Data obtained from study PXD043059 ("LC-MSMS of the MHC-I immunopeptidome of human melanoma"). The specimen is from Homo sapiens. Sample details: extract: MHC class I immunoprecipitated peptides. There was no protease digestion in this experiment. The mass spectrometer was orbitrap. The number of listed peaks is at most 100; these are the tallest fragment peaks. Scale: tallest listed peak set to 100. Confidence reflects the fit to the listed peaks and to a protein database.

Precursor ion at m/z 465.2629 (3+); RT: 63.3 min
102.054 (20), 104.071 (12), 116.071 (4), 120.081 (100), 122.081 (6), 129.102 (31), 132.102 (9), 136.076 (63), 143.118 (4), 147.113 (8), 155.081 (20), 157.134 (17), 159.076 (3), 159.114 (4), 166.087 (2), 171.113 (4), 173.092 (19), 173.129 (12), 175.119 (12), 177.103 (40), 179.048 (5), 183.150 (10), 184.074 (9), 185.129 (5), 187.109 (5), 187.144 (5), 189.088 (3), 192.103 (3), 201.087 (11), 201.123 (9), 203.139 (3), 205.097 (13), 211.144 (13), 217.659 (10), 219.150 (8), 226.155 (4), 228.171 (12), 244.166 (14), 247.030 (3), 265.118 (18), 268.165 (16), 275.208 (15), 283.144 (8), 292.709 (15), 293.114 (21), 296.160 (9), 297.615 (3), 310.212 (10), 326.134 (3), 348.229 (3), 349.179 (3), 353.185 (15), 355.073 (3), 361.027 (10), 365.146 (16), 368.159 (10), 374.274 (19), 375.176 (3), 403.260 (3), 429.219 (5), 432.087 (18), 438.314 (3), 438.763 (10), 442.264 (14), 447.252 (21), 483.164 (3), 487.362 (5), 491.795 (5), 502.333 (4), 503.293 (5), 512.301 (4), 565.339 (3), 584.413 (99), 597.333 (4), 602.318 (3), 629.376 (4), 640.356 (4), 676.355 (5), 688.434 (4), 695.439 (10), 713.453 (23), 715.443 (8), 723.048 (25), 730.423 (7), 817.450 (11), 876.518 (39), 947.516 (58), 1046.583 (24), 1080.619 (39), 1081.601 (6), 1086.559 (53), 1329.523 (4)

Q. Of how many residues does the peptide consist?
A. It contains 12 residues.

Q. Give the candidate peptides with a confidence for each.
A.
1. EAIGFYEPIVKK: 99%

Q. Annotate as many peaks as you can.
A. 120.081 = F immonium, 584.413 = y5, 136.076 = Y immonium, 177.103 = internal GF-28, 1080.619 = y9, 876.518 = y7, 129.102 = y1-18, 713.453 = y6, 293.114 = internal YE, 102.054 = a1, 173.092 = a2, 374.274 = y3, 265.118 = internal YE-28, 157.134 = internal AI-28, 353.185 = b4-18, 275.208 = y2, 292.709 = y5^2+, 205.097 = internal GF, 211.144 = internal PI, 228.171 = internal VK, 201.087 = b2, 310.212 = internal PIV, 183.150 = internal PI-28, 368.159 = internal GFY, 438.763 = y7^2+, 695.439 = y6-18, 296.160 = b3-18, 147.113 = y1, 185.129 = internal AI, 503.293 = y8-18^2+, 487.362 = y4, 512.301 = y8^2+, 143.118 = internal IG-28, 171.113 = internal IG, 348.229 = y6-18^2+

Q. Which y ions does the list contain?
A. y1, y2, y3, y4, y5, y6, y7, y8 and y9.

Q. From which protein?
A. Intraflagellar transport protein 70B (IFT70B, Q8N4P2), residues 477 to 488; the same sequence is also encoded elsewhere (other genes: 1).

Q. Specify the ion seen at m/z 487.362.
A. m/z 487.362, ion y4, the last 4 residues (IVKK), charge 1+.